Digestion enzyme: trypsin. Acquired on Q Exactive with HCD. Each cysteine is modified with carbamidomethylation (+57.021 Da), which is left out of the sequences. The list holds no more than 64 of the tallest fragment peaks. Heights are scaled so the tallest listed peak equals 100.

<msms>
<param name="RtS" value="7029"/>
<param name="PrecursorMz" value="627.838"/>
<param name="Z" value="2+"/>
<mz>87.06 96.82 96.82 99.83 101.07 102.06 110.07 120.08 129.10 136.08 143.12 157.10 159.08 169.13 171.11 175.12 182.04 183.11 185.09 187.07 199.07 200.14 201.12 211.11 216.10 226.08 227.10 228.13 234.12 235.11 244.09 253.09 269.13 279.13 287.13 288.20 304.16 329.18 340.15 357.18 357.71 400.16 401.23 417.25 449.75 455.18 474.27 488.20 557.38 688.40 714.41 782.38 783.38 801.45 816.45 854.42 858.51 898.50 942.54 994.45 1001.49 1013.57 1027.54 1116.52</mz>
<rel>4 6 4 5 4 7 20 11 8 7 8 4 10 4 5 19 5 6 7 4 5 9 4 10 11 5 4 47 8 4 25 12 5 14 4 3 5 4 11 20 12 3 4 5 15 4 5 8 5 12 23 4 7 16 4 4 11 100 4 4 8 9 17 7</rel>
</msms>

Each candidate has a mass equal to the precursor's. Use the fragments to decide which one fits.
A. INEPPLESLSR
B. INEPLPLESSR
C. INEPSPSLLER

C - INEPSPSLLER. Matched b and y ion counts: 8 for A, 8 for B and 12 for C.

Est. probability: 99%
Fragment ions:
ion	m/z
N immonium	87.06
E immonium	102.06
PS-CO internal	157.10
y1	175.12
SL-H2O internal	183.11
PS internal	185.09
a2	200.14
SL internal	201.12
b2-NH3	211.11
NE-CO internal	216.10
NE-H2O internal	226.08
EP internal	227.10
b2	228.13
NE internal	244.09
y2-NH3	287.13
y2	304.16
a3	329.18
b3-NH3	340.15
b3	357.18
y6²⁺	357.71
y7²⁺	401.23
y3	417.25
y8²⁺	449.75
y6	714.41
y7	801.45
y8	898.50
y9	1027.54